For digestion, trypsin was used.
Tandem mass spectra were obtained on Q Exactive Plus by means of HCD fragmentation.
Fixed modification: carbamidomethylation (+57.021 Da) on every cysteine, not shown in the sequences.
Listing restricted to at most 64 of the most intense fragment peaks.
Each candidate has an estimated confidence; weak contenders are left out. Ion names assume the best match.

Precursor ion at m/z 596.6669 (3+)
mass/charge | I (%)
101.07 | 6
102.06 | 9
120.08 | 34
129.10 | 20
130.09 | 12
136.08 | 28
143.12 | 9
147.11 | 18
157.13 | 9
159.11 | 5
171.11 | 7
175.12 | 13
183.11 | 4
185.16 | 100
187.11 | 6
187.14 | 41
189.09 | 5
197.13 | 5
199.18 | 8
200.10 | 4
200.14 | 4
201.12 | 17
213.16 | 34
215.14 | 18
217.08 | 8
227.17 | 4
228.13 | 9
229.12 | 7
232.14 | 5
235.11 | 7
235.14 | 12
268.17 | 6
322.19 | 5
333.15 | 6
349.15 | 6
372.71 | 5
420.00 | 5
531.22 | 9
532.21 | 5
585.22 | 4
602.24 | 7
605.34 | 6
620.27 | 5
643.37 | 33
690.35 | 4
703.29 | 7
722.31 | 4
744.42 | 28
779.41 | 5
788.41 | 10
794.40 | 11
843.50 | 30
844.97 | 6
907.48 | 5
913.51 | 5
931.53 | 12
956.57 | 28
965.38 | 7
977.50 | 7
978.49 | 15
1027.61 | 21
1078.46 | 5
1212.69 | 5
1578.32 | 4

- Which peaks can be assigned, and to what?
  147.11,y1
643.37,y6
322.19,y6²⁺
744.42,y7
372.71,y7²⁺
843.50,y8
956.57,y9
1027.61,y10
1212.69,y12
788.41,y15²⁺
844.97,y16²⁺
213.16,b2
690.35,b6
129.10,y1-H2O
130.09,y1-NH3
779.41,y15-H2O²⁺
185.16,a2
183.11,internal VT-H2O
189.09,internal ES-CO
200.14,internal AK
201.12,internal VT
217.08,internal ES
235.11,internal SF
333.15,internal FNA
349.15,internal SFN
102.06,Imm-E
120.08,Imm-F

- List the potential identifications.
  {"VIESFNAALVTPEAAKK": 0.99}

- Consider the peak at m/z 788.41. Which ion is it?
  The peak at m/z 788.41 belongs to y15²⁺, i.e. the last 15 residues (ESFNAALVTPEAAKK), charge 2+.

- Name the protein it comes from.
  Uncharacterized protein (AXG93_3242s1390, A0A176WHB5), residues 387 to 403 (not unique: other genes encoding it, 1).

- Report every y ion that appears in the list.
  y1, y6, y7, y8, y9, y10, y12, y15 and y16.

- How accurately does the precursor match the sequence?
  The computed m/z is 596.6682; the error is therefore -2.3 ppm.